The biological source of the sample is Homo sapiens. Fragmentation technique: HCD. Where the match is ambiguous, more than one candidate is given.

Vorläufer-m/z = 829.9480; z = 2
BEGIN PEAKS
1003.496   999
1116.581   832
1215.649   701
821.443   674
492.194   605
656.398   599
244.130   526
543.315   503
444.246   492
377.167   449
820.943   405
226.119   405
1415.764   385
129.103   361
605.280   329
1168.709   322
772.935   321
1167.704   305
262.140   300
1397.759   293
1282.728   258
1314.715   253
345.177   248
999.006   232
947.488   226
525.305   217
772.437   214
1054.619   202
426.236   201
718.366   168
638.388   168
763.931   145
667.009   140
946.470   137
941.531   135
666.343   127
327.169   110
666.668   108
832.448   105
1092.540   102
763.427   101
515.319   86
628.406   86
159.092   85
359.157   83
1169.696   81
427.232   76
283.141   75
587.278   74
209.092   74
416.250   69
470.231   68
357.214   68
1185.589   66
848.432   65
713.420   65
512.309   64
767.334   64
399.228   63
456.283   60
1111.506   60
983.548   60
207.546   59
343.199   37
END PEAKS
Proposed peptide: DKTVVLGDLLIDDKD (prob. 99%)
Mods: none; Chemical formula: C72H123N17O27; Bonds covered: 13 of 14; Protein: 5'(3')-deoxyribonucleotidase, cytosolic type (NT5C, Q8TCD5); Residues: 133-147; Taxon: Homo sapiens; Neutral mass: 1657.881 Da
Assigned peaks: 226.119 = b2-H2O, 244.130 = b2, 262.140 = y2, 327.169 = b3-H2O, 345.177 = b3, 357.214 = b7++, 359.157 = y3-H2O, 377.167 = y3, 416.250 = a4, 426.236 = b4-H2O, 444.246 = b4, 492.194 = y4, 515.319 = a5, 525.305 = b5-H2O, 543.315 = b5, 605.280 = y5, 628.406 = a6, 638.388 = b6-H2O, 656.398 = b6, 713.420 = b7, 718.366 = y6, 763.427 = b14++, 763.931 = b14++ iso1, 772.437 = y14++, 772.935 = y14++ iso1, 820.943 = parent-H2O++, 821.443 = parent-H2O++ iso1, 941.531 = b9, 946.470 = y8, 1003.496 = y9, 1054.619 = b10, 1116.581 = y10, 1167.704 = b11, 1168.709 = b11 iso1, 1215.649 = y11, 1282.728 = b12, 1314.715 = y12, 1397.759 = b13, 1415.764 = y13